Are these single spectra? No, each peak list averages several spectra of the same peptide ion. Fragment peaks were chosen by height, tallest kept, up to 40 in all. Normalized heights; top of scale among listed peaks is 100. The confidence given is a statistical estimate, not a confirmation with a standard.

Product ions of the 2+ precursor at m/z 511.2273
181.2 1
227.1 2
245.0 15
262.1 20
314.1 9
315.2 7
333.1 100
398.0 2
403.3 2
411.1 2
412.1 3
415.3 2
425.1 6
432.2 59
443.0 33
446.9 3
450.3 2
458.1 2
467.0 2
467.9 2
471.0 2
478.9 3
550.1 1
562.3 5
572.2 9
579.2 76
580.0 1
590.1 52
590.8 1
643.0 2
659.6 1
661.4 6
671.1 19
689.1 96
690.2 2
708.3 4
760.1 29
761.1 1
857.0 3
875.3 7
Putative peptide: E(-18.01)SDEFVADK (99%)
PTMs: cyclisation to pyroglutamate on E1; Backbone bonds with an ion: 7 of 8; From protein: Triosephosphate isomerase (tpi1, P07669); Organism: Schizosaccharomyces pombe
Fragment assignments: 245.0: y2-NH3; 262.1: y2; 314.1: b3; 333.1: y3; 412.1: y7++; 425.1: b4-H2O; 432.2: y4; 443.0: b4; 562.3: y5-NH3; 572.2: b5-H2O; 579.2: y5; 590.1: b5; 671.1: b6-H2O; 689.1: b6; 708.3: y6; 760.1: b7; 761.1: b7 iso1; 875.3: b8

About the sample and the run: The sample is from Schizosaccharomyces pombe. Method used for fragmentation: CID. Fragment tolerance: 0.5 m/z.